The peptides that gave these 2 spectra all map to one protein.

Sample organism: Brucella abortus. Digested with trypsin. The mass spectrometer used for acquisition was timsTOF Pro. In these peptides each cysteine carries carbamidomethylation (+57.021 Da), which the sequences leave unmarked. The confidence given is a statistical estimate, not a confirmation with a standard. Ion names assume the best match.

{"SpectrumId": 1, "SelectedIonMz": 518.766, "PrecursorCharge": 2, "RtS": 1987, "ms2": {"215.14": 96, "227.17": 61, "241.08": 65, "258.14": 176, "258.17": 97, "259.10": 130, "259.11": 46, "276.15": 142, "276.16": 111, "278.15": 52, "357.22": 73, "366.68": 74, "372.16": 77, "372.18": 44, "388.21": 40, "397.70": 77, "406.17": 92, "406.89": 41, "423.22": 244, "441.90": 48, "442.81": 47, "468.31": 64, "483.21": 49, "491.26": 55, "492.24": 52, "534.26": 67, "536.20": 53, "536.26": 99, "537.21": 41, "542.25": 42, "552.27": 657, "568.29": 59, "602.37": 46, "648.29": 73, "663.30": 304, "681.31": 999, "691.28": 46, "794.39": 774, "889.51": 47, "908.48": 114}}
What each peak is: y2 (276.16) | y3 (423.22) | y4 (552.27) | y5 (681.31) | y6 (794.39) | y6++ (397.70) | y2-H2O (258.14) | y4-H2O (534.26) | y5-H2O (663.30) | a2 (215.14) | int. LL (227.17)
Shortlist:
1. ELLEEFEK, secure

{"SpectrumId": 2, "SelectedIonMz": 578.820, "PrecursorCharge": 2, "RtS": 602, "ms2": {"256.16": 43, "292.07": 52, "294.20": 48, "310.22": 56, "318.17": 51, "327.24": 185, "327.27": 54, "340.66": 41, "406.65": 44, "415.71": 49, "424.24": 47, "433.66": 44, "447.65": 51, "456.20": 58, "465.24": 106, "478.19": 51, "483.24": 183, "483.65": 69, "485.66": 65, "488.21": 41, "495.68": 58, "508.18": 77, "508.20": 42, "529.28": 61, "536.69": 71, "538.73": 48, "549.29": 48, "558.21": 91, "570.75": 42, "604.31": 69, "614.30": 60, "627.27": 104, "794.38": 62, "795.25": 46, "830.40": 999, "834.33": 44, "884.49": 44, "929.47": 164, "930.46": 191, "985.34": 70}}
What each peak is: y3 (318.17) | y6 (604.31) | y8 (830.40) | y8++ (415.71) | y9 (929.47) | y9++ (465.24) | y10++ (529.28) | b3 (327.24) | b3-NH3 (310.22) | int. PEGTQN (627.27)
Shortlist:
1. VKVPEGTQNGK, secure

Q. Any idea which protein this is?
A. Chaperone protein DnaJ (dnaJ, Q57AD6).

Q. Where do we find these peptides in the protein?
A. VKVPEGTQNGK (296-306), ELLEEFEK (344-351).

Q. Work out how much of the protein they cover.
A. A total of 19 of 377 residues (5%).